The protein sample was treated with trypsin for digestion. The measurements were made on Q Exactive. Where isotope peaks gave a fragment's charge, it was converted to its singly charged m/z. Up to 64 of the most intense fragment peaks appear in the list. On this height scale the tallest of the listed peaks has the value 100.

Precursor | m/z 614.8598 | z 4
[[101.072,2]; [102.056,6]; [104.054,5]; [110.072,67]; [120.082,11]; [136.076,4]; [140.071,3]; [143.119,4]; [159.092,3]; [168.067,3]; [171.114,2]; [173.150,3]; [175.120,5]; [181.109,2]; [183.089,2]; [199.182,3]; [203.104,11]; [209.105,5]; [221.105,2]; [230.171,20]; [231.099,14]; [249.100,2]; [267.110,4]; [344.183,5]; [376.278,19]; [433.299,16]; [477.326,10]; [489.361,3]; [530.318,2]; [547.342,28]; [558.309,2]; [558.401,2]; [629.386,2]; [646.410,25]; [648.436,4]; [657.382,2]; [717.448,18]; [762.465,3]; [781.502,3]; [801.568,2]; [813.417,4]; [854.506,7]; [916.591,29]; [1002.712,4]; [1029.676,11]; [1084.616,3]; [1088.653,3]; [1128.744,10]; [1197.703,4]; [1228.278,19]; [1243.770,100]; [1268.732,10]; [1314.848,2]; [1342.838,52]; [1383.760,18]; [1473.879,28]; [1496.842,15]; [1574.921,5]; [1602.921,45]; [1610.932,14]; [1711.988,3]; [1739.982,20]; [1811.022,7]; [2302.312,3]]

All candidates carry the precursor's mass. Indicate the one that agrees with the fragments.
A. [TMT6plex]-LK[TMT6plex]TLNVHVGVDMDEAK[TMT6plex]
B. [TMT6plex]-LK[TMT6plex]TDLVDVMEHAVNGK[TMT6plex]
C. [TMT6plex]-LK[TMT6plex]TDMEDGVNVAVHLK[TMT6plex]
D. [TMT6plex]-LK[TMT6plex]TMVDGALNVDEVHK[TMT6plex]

[TMT6plex]-LK[TMT6plex]TDLVDVMEHAVNGK[TMT6plex], labeled B. Number of matched b and y ions: 2 for A, 16 for B, 4 for C and 2 for D.

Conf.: 0.99
Fragment ions: 1243.770 b7, 110.072 imm. H, 1342.838 b8, 1602.921 b10, 916.591 b4, 547.342 y3, 1473.879 b9, 646.410 y4, 1739.982 b11, 230.171 cleaved tag, 376.278 y1, 717.448 y5, 433.299 y2, 1029.676 b5, 1128.744 b6, 854.506 y6, 1811.022 b12, 102.056 imm. E, 104.054 imm. M, 1574.921 a10, 209.105 internal HA, 143.119 internal AV-CO, 267.110 internal EH, 1711.988 a11, 171.114 internal AV, 530.318 y3-NH3, 249.100 internal EH-H2O, 1314.848 a8, 181.109 internal HA-CO, 801.568 b3, 629.386 y4-NH3